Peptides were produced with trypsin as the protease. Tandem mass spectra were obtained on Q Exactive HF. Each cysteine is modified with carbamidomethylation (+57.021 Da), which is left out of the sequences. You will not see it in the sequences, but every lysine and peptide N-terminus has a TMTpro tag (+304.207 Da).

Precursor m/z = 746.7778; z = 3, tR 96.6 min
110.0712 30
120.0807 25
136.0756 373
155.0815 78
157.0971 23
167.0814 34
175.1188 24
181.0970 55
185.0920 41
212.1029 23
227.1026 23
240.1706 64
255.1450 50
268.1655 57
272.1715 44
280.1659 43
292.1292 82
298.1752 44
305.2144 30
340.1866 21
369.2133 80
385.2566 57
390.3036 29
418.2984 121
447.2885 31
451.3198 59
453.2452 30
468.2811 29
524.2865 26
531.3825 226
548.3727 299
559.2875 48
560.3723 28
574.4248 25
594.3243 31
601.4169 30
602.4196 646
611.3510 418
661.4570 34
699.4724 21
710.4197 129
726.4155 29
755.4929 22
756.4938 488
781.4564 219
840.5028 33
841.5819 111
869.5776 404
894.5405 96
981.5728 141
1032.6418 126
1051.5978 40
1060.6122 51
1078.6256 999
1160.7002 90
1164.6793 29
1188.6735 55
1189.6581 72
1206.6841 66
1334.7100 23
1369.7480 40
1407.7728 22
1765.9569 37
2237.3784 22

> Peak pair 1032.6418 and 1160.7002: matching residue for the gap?
The spacing comes out at 128.0584. That corresponds to glutamine (Q), residue mass 128.0586.

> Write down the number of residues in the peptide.
It contains 18 residues.

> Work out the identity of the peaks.
175.1188 [y1], 272.1715 [y2], 385.2566 [y3], 611.3510 [y5], 710.4197 [y6], 781.4564 [y7], 894.5405 [y8], 981.5728 [y9], 1078.6256 [y10], 1206.6841 [y11], 1369.7480 [y12], 418.2984 [b1], 531.3825 [b2], 602.4196 [b3], 699.4724 [b4], 756.4938 [b5], 869.5776 [b6], 1032.6418 [b7], 1160.7002 [b8], 255.1450 [y2-NH3], 594.3243 [y5-NH3], 1060.6122 [y10-H2O], 1188.6735 [y11-H2O], 1189.6581 [y11-NH3], 390.3036 [a1], 574.4248 [a3], 841.5819 [a6], 155.0815 [int. PG], 157.0971 [int. PS-CO], 167.0814 [int. PS-H2O], 185.0920 [int. PS], 227.1026 [int. PE], 268.1655 [int. PGI], 280.1659 [int. PSL-H2O], 292.1292 [int. YQ], 298.1752 [int. PSL], 340.1866 [int. PEL], 369.2133 [int. PSLA], 468.2811 [int. PSLAV], 559.2875 [int. PGIYQ], 136.0756 [immonium Y], 305.2144 [whole tag]

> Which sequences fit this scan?
1) LLAPGIYQPSLAVPELPR [99%]

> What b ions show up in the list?
b1, b2, b3, b4, b5, b6, b7 and b8.

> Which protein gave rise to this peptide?
Nudix hydrolase 8 (Nudt8, A0ABK0LSJ3), residues 222 to 239; the same sequence is also encoded elsewhere (other genes: 1).

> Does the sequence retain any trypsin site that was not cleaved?
No missed cleavages.

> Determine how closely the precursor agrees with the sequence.
A theoretical m/z of 746.7776 puts the error at +0.3 ppm.